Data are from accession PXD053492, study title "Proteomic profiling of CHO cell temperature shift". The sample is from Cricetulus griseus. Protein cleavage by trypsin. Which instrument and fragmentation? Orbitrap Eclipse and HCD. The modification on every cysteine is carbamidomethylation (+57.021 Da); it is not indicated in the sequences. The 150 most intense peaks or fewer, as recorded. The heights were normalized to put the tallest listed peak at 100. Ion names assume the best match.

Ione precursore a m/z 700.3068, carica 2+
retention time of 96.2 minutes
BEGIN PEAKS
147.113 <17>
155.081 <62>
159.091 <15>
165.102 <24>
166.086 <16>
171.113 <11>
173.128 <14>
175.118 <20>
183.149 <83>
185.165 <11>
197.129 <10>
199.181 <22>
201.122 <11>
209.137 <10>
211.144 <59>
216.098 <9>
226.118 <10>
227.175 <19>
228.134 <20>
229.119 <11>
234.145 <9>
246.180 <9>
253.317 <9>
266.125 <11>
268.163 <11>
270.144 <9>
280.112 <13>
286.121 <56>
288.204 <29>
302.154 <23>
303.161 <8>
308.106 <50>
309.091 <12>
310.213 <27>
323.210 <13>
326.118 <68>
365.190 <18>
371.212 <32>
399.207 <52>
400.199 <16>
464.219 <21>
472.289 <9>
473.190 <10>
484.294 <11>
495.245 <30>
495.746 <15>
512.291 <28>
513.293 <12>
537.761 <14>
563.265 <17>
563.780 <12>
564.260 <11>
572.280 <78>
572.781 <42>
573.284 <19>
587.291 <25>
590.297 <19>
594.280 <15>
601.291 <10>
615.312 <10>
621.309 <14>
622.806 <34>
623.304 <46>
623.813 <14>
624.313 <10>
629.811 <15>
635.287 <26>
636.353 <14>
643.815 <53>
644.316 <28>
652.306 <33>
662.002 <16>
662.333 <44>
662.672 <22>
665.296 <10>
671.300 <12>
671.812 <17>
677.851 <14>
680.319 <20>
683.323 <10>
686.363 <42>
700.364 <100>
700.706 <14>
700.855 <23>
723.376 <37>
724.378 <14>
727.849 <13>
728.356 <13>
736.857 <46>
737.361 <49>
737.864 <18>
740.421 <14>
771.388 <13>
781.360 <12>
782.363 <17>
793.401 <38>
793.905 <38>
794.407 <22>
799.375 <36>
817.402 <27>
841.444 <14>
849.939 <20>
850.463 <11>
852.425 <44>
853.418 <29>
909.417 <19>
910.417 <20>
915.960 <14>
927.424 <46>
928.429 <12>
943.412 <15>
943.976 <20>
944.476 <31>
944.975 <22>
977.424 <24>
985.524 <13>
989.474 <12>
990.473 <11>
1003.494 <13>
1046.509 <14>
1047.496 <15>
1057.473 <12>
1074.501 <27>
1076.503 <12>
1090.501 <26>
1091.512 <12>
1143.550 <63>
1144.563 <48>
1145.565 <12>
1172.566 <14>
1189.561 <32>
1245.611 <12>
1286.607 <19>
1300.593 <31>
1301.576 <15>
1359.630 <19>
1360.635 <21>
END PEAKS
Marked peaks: 166.086 [y(1)], 266.125 [b(2)], 308.106 [y(2)-H2O], 326.118 [y(2)], 365.190 [b(3)], 464.219 [b(8) 2+], 473.190 [y(3)], 537.761 [b(9) 2+], 563.265 [b(5)-H2O], 624.313 [a(6)], 635.287 [b(6)-NH3], 652.306 [b(6)], 781.360 [b(7)-H2O], 799.375 [b(7)], 909.417 [b(8)-H2O], 910.417 [b(8)-NH3], 927.424 [b(8)], 928.429 [b(8) iso1], 1057.473 [b(9)-NH3], 1074.501 [b(9)]
Peptide: QHVSEAFQFCF, 99%
Modifications: only the fixed ones | Elemental formula: C64H86N16O18S | Calculated mass: 1398.6027 Da | Matched intensity: 15% | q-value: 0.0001 | Residues whose order the peaks leave open: Q1-H2, S4-A6
Probable second peptide in the scan: IPGMLIIDTPGHESFSNLR (3+), giving 175.118 [y(1)], 211.144 [b(2)], 268.163 [b(3)], 288.204 [y(2)], 399.207 [b(4)], 512.291 [b(5)], 723.376 [y(6)], 852.425 [y(7)], 989.474 [y(8)], 1046.509 [y(9)], 1143.550 [y(10)], 1359.630 [y(12)]